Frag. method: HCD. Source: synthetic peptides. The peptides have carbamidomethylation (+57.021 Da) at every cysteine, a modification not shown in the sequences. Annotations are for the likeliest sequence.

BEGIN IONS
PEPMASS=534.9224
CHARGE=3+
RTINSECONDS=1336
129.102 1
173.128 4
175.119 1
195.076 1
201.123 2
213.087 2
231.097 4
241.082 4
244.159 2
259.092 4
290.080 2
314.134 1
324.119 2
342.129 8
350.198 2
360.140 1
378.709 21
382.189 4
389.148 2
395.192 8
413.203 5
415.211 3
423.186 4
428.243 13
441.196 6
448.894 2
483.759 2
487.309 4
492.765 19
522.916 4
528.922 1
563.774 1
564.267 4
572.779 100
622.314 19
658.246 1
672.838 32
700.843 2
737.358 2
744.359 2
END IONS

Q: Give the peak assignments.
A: 173.13 (int TV-CO); 175.12 (y1); 201.12 (int TV); 213.09 (int PD); 231.10 (a2); 241.08 (b2-H2O); 244.16 (y4++); 259.09 (b2); 290.08 (int CE); 342.13 (b3-H2O); 350.20 (y6++); 360.14 (b3); 378.71 (y7++); 389.15 (int VCE); 415.21 (y11+++); 428.24 (y8++); 441.20 (b4-H2O); 448.89 (y12+++); 483.76 (y9-H2O++); 487.31 (y4); 492.77 (y9++); 528.92 (prec-H2O+++); 563.77 (y10-H2O++); 564.27 (y10-NH3++); 572.78 (y10++); 622.31 (y11++); 672.84 (y12++); 737.36 (y13++)

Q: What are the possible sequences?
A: EETVCEVGPDGVRR
Conf.: very high